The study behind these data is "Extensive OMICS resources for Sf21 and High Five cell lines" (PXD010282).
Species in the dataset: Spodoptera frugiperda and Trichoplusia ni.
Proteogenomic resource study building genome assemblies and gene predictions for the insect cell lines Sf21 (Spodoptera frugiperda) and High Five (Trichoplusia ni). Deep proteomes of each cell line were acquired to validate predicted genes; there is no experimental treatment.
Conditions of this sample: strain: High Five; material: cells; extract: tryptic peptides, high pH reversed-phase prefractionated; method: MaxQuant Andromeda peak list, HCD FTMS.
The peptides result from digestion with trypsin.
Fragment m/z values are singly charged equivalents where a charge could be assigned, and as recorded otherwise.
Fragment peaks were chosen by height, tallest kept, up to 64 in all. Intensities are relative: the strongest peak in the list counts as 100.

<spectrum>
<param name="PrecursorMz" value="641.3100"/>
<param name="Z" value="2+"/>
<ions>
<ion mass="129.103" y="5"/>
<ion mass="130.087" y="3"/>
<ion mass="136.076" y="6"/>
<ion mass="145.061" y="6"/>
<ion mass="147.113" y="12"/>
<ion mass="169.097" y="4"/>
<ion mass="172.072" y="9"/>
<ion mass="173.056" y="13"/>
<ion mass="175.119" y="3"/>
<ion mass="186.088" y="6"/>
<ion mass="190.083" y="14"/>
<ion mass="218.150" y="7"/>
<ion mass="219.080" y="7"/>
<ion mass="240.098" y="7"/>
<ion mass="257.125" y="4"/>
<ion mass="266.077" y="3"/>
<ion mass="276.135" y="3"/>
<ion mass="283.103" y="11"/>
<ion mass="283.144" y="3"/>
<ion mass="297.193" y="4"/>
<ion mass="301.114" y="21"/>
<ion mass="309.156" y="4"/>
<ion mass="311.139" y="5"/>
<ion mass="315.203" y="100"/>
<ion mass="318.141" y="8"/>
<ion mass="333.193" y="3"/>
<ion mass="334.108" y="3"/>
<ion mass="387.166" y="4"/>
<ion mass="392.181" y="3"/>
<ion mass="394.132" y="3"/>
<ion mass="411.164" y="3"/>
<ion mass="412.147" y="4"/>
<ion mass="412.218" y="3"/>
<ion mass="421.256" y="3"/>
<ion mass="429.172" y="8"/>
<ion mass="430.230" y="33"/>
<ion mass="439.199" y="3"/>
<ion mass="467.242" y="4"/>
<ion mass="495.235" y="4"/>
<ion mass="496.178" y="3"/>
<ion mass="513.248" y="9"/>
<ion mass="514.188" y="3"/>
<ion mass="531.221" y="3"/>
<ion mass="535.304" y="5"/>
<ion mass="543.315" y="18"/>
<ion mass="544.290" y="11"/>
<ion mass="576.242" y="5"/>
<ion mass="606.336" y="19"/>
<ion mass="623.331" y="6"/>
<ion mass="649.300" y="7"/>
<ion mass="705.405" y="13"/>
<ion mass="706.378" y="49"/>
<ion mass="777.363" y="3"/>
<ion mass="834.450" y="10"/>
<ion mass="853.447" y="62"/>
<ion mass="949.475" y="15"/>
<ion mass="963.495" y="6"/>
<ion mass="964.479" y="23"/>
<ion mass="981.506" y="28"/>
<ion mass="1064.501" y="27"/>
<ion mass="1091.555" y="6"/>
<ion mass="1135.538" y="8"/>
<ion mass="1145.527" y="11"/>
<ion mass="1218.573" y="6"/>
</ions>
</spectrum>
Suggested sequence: DGQQFYIDPAK - 0.99
Formula: C58H84N14O19
Monoisotopic mass: 1280.6037 Da
Matched intensity: 66%
Bonds covered: 9 of 10
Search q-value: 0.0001
Precursor neutral mass: 1280.605 Da
Order not shown by the fragments: D1-G2
Identified fragments:
315.203,y_3
853.447,y_7
706.378,y_6
430.230,y_4
981.506,y_8
964.479,y_8-NH3
301.114,b_3
543.315,y_5
173.056,b_2
147.113,y_1
283.103,b_3-H2O
429.172,b_4
218.150,y_2
963.495,y_8-H2O
1091.555,y_9-H2O
136.076,immonium Y
186.088,internal-GQ
145.061,a_2
576.242,b_5
129.103,y_1-H2O
311.139,internal-FY
297.193,y_3-H2O
412.147,b_4-NH3
169.097,internal-PA
257.125,internal-QQ
392.181,internal-YID
283.144,internal-FY-CO
276.135,internal-QF
411.164,b_4-H2O
412.218,y_4-H2O
439.199,internal-QFY
130.087,y_1-NH3